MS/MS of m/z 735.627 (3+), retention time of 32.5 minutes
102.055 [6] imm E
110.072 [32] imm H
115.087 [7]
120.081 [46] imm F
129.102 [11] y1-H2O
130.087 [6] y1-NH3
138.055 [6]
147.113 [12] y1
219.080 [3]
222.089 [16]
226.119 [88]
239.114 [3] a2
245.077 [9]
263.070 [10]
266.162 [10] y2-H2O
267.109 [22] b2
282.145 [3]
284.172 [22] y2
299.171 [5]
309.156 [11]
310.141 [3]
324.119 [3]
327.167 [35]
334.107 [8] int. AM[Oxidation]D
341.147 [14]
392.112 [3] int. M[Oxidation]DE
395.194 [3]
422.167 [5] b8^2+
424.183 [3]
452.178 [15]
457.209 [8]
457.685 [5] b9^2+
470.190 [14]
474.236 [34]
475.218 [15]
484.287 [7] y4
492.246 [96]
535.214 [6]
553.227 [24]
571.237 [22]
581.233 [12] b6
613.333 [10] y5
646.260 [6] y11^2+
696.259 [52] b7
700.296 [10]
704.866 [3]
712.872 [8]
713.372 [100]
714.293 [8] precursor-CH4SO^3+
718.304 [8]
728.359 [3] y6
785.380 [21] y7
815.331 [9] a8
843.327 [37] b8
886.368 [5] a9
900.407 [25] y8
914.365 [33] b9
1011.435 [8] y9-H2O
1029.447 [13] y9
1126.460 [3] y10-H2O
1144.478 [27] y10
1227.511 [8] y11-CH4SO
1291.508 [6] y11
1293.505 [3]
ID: HEAGGEDFAM[Oxidation]DEDGDESIHK
Certainty: very high
Not ruled out: none close
Modifications: oxidation on M10 | Matched intensity: 45% | Backbone bonds with an ion: 14 of 19 | Species: Homo sapiens | Precursor neutral mass: 2203.859 Da | Residues whose order the peaks leave open: H1-E2, A3-E6, S17-I18

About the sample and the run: Source organism: Homo sapiens. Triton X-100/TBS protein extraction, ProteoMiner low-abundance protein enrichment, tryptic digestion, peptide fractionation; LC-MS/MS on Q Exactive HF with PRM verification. Note that fragmentation was by HCD.